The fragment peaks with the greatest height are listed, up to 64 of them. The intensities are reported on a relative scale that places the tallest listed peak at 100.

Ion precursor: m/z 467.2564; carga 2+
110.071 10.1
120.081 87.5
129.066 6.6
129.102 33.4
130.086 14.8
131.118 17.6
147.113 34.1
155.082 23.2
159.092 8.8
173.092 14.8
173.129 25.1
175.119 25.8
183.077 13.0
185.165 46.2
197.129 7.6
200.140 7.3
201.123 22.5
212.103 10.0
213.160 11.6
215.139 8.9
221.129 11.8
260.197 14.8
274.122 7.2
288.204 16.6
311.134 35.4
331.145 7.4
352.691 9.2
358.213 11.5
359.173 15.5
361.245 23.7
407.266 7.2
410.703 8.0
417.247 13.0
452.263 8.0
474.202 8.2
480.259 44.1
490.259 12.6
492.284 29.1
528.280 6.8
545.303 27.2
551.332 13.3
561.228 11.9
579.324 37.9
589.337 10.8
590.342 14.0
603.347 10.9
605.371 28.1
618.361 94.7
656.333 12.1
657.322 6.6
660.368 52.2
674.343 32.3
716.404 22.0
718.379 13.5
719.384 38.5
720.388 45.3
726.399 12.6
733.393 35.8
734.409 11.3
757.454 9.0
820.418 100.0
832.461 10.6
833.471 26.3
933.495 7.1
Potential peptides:
1. ISDPNFIK: 99%
Molecular formula: C43H68N10O13 | Calculated mass: 932.4967 Da | Intensity explained: 35% | Bonds covered: 6 of 7 | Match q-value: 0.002 | Protein: Phosphatidylinositol 4-kinase type 2-alpha (Pi4k2a, Q2TBE6) | Residues: 388-395 | Organism: Mus musculus | Measured neutral mass: 932.498 Da
Marked peaks: imm F (120.08) | y1-18 (129.10) | y1-17 (130.09) | y1 (147.11) | a2 (173.13) | b2 (201.12) | y2 (260.20) | int. PNF (359.17) | y3 (407.27) | y5 (618.36) | y6 (733.39) | y7 (820.42)
Another precursor seems to contribute: RPPEVFEQEIR, charge 3, m/z 467.25; its peaks: y1 (175.12) | y2 (288.20) | y3 (417.25) | b4 (480.26) | y4 (545.30) | b5 (579.32) | y5 (674.34) | b6 (726.40)

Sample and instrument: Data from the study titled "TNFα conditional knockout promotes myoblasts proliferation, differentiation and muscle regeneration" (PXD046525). The sample was obtained from Mus musculus. The sample: material: primary myoblasts; genotype: floxed control (Tnf flox); time: 2 days differentiation; extract: cytoplasmic protein fraction. Cleaved with trypsin. Fragmentation by HCD; spectra measured on Orbitrap Exploris 480.